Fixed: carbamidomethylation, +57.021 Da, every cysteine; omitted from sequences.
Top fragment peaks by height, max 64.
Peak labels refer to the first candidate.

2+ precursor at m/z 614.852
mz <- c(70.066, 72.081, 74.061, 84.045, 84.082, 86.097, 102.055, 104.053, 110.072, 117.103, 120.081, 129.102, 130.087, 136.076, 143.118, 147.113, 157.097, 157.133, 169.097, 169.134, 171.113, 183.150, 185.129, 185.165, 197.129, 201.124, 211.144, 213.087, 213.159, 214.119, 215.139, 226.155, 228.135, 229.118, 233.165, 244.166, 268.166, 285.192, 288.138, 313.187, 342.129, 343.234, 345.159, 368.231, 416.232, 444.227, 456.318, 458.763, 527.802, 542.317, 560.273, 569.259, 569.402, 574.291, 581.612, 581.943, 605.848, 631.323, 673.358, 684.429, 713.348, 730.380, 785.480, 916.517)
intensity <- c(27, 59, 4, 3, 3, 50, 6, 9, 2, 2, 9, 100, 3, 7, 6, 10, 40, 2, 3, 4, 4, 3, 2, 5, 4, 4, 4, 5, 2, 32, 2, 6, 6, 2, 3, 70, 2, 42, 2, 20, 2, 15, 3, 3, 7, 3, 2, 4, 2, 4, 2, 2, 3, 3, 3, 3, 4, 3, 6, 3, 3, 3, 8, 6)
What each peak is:
y1+ +K: 147.113
y2+ +P: 244.166
y3+ +V: 343.234
y4+ +L: 456.318
y5+ +L: 569.402
y6+ +D: 684.429
y7+ +T: 785.480
y8+ +M: 916.517
y8++: 458.763
b2+ +GV: 157.097
b3+ +G: 214.119
b4+ +V: 313.187
b5+ +M: 444.227
y1-NH3+: 130.087
y2-H2O+: 226.155
y10-H2O++: 527.802
a2+: 129.102
a4+: 285.192
a5+: 416.232
precursor-H2O++: 605.848
int. VP-CO: 169.134
int. LV-CO: 185.165
int. VP: 197.129
int. DL-CO: 201.124
int. LV: 213.159
int. DL: 229.118
int. GVM: 288.138
immonium P: 70.066
immonium V: 72.081
immonium T: 74.061
immonium K-NH3: 84.082
immonium L/I: 86.097
immonium M: 104.053
Top hit: GVGVMTDLLVPK (99%)
Chemical formula: C55H97N13O16S
Theoretical neutral mass: 1227.6897 Da
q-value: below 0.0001
From protein: Glycosyl hydrolase (CNAG_05077, J9VLL9)
Protein positions: 108-119
Precursor neutral mass: 1227.689 Da

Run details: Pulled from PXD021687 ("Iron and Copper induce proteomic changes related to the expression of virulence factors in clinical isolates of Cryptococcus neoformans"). The sample analysed here came from Cryptococcus neoformans VNI. Sample conditions: strain: clinical isolate 2807 (VNI); material: cytoplasmic protein extract of yeast cells; medium: minimal medium. Digestion protease: trypsin. Mass spectrometer: Q Exactive HF.